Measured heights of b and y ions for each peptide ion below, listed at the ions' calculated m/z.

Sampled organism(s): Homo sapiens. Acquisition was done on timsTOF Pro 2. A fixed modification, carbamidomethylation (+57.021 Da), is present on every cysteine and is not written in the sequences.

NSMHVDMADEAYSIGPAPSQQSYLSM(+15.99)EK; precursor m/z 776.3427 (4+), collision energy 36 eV
408.162 82 b7++
423.191 40 y3
501.194 39 b9++
510.223 32 y4
565.716 60 b10++
569.250 64 b5
601.234 46 b11++
608.779 40 y10++
623.307 48 y5
657.306 68 y11++
682.766 49 b12++
684.277 22 b6
692.824 28 y12++
726.282 100 b13++
741.351 62 y13++
769.861 91 y14++
786.370 29 y6
811.335 31 b15++
815.317 26 b7
826.403 36 y15++
869.919 50 y16++
873.402 66 y7
886.355 55 b8
895.380 55 b17++
951.451 63 y17++
1001.382 24 b9
1001.461 37 y8
1129.519 28 y9
1130.424 52 b10
1201.461 27 b11
1216.551 15 y10
1313.604 43 y11

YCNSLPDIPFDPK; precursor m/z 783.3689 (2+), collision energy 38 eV
244.166 30 y2
324.101 49 b2
359.193 6 y3
438.144 50 b3
525.176 39 b4
603.314 81 y5
638.260 38 b5
716.398 30 y6
735.313 24 b6
831.425 19 y7
850.340 17 b7
928.477 100 y8
963.424 20 b8
1041.562 39 y9
1128.594 21 y10
1242.636 27 y11
1322.572 16 b11
1402.667 23 y12

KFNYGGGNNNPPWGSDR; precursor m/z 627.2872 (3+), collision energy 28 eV
390.214 24 b3
407.696 80 y7++
434.199 41 y4
476.717 28 b9++
533.739 100 b10++
553.277 37 b4
607.271 52 y11++
610.298 38 b5
620.279 41 y5
717.331 40 y6
724.341 37 b7
814.384 46 y7
838.384 22 b8
928.427 37 y8
952.427 23 b9
1066.470 46 b10

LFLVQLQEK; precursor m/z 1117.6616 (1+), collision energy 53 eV
261.160 100 b2
374.244 75 b3
404.214 89 y3
473.312 57 b4
517.298 100 y4
601.371 42 b5
645.357 70 y5
714.455 66 b6
744.425 75 y6
842.513 95 b7
857.509 75 y7
971.556 75 b8

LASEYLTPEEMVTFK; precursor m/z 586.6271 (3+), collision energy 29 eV
395.229 42 y3
490.742 100 y8++
494.297 39 y4
541.265 60 y9++
564.266 54 b5
754.380 48 y6
778.398 28 b7
883.423 26 y7
980.476 41 y8
1081.523 26 y9

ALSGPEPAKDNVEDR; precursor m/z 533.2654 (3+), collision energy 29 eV
518.257 96 y4
522.259 69 y9++
632.300 55 y5
635.307 67 y11++
654.825 62 b13++
663.818 100 y12++
707.334 85 y13++
747.327 86 y6
875.422 51 y7
946.459 84 y8
1043.512 33 y9

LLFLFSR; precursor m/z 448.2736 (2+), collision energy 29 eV
374.244 34 b3
409.219 9 y3
522.303 90 y4
634.396 16 b5
669.372 100 y5
782.456 47 y6

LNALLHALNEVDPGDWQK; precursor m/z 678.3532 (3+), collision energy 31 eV
228.134 47 b2
299.171 29 b3
365.680 49 y6++
412.255 66 b4
480.785 41 b9++
545.306 59 b10++
576.278 35 y4
594.840 48 b11++
633.299 3 y5
650.812 29 y11++
652.354 19 b12++
662.398 26 b6
730.352 100 y6
733.436 37 b7
754.860 26 y13++
811.402 40 y14++
845.379 36 y7
846.520 13 b8
867.944 34 y15++
903.463 18 y16++
944.447 23 y8
960.484 25 y17++
960.562 29 b9
1073.490 20 y9
1089.605 42 b10
1303.700 6 b12

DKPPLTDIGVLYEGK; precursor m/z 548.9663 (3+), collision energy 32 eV
333.177 67 y3
354.700 43 y6++
384.200 37 b7++
438.235 24 b4
469.253 30 b9++
496.240 54 y4
551.319 16 b5
609.324 60 y5
652.366 20 b6
701.385 27 y13++
708.393 77 y6
765.414 100 y7
765.432 22 y14++
767.393 23 b7
878.498 27 y8
937.499 14 b9
993.525 17 y9
1036.567 32 b10

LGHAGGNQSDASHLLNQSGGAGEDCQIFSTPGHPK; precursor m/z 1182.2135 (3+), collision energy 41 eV
379.209 35 b4
535.299 100 y5
850.888 34 y16++
850.909 67 b17++
879.399 53 y17++
951.446 51 b20++
1095.481 35 b12
1137.510 37 b24++
1232.540 47 b13
1271.620 46 y11
1304.614 46 y25++
1505.671 40 b30++
1651.237 45 b33++

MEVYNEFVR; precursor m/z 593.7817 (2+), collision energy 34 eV
261.090 41 b2
360.159 50 b3
421.256 45 y3
550.298 32 y4
664.341 31 y5
827.405 100 y6
926.473 58 y7
1055.516 45 y8